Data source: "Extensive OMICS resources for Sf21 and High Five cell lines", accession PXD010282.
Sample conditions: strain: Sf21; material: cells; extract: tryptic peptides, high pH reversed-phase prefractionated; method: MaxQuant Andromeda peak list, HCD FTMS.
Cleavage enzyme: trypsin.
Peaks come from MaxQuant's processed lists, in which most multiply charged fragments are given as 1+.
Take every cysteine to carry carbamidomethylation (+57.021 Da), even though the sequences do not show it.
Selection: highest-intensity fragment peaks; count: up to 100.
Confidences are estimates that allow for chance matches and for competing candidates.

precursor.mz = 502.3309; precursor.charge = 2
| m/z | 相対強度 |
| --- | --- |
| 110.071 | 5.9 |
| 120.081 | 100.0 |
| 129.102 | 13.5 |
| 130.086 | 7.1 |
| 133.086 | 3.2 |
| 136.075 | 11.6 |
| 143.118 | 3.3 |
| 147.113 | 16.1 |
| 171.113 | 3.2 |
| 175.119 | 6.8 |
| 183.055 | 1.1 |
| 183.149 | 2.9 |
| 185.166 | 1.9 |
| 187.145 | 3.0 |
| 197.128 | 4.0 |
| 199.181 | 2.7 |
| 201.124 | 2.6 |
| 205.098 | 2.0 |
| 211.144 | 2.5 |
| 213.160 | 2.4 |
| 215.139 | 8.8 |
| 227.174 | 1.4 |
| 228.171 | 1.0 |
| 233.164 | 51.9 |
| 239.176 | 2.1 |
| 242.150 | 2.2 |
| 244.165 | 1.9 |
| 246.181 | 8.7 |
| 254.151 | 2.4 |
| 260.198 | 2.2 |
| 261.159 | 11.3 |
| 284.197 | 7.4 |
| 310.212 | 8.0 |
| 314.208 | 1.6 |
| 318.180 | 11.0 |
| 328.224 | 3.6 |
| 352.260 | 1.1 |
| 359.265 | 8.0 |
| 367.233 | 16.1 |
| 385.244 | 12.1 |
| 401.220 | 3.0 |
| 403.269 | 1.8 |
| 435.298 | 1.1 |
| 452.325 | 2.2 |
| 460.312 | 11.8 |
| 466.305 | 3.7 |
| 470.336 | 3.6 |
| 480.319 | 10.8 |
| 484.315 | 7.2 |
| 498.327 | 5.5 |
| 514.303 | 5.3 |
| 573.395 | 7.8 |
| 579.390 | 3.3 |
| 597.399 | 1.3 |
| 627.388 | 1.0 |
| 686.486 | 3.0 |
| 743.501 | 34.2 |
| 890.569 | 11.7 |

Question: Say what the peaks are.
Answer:
- y1 +K, 147.11
- y2 +I, 260.20
- y4 +SI, 460.31
- y5 +L, 573.40
- y7 +AV, 743.50
- y8 +F, 890.57
- b2 +IF, 261.16
- y1-H2O, 129.10
- y1-NH3, 130.09
- y6-NH3²⁺, 328.22
- a2, 233.16
- internal AV-CO, 143.12
- internal AV, 171.11
- internal VL-CO, 185.17
- internal II-CO, 199.18
- internal LS, 201.12
- internal VL, 213.16
- internal II, 227.17
- internal AVL, 284.20
- internal LSI, 314.21
- internal FAV, 318.18
- imm F, 120.08

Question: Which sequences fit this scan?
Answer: {"IFAVLSIIK": "98%"}

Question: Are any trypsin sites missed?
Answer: No, none.